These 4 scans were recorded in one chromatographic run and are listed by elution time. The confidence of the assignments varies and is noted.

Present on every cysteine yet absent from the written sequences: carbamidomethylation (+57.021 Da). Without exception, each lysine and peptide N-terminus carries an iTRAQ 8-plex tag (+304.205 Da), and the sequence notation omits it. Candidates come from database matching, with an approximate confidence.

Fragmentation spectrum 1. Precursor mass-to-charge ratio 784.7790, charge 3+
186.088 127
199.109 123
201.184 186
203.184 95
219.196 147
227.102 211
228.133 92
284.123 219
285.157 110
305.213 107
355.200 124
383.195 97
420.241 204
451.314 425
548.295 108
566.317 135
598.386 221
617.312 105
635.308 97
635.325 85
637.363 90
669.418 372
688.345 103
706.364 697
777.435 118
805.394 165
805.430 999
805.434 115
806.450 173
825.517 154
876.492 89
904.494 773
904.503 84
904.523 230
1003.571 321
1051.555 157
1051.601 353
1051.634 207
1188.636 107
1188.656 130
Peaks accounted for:
ion	m/z
y1	451.314
y2	598.386
y3	669.418
y5	825.517
y7	1051.601
b1	420.241
b2	548.295
b3	635.325
b4	706.364
b5	805.434
b6	904.503
b7	1003.571
b9	1188.656
b3-H2O	617.312
b4-H2O	688.345
a5	777.435
int QG	186.088
int PE-CO	199.109
int PE	227.102
int VQ	228.133
int PEG	284.123
int VQG	285.157
int PEGV	383.195
whole tag	305.213
Leading candidate: DQSAVVVQGLPEGVAFK
Probability: 0.99
Next best: none in contention
Mods: only the fixed ones
Precursor mass error: -6.7 ppm
Cleavages seen: 13 of 16
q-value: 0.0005

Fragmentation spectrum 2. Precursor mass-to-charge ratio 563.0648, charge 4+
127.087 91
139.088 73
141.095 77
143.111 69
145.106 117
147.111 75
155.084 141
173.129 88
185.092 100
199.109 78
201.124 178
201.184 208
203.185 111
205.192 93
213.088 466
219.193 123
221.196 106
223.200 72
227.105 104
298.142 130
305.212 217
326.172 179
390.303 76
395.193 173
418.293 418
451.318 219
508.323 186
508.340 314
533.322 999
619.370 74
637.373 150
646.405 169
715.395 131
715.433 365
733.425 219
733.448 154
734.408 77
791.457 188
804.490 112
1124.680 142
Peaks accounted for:
ion	m/z
y1	451.318
y2	508.340
y3	637.373
y5	791.457
b1	418.293
b2	533.322
b3	646.405
b4	733.448
y3-H2O	619.370
b4-H2O	715.433
a1	390.303
int IS-CO	173.129
int PD-CO	185.092
int IS	201.124
int PD	213.088
int PDL	326.172
whole tag	305.212
Leading candidate: IDISAPDLSLEGPEGK
Probability: 0.99
Next best: none in contention
Mods: only the fixed ones
Precursor mass error: -4.9 ppm
Cleavages seen: 8 of 15
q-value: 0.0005

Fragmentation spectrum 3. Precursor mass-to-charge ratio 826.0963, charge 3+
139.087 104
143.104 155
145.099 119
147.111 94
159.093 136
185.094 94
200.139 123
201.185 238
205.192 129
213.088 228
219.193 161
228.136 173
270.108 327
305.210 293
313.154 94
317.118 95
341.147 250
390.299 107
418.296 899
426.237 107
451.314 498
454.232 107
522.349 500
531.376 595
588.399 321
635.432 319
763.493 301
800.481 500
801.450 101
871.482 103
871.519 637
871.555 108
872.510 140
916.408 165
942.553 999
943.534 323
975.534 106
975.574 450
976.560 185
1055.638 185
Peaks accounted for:
ion	m/z
y8	916.408
b1	418.296
a1	390.299
imm. W	159.093
Leading candidate: IMYDLTSKPPGTTEWE
Probability: 0.60
Next best: none in contention

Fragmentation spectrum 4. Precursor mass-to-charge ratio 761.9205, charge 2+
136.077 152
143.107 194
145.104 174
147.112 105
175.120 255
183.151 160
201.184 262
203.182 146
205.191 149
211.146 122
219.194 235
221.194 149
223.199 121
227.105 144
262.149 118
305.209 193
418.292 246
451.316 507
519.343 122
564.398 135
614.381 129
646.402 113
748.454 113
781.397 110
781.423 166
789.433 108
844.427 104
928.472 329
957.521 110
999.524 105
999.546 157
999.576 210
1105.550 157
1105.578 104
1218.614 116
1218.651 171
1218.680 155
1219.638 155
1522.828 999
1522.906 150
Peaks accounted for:
ion	m/z
y1	175.120
y9	1105.550
b1	418.292
b3	646.402
a2	519.343
Leading candidate: IEVIEIMTDR
Probability: 0.90
Next best: none in contention
Mods: only the fixed ones
Precursor mass error: -7.5 ppm
Cleavages seen: 3 of 9
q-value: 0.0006

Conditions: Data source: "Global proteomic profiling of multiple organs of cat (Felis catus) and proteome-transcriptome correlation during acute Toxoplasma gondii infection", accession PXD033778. Source organism: Felis catus. Tissue lysed in urea/thiourea, trypsin digestion, 8-plex iTRAQ labelling, SCX into 20 fractions, nanoLC on C18, TripleTOF 5600 data-dependent acquisition. Experimental condition: time: 7 days post-infection. The proteins had been digested by trypsin. Instrument: TripleTOF 5600.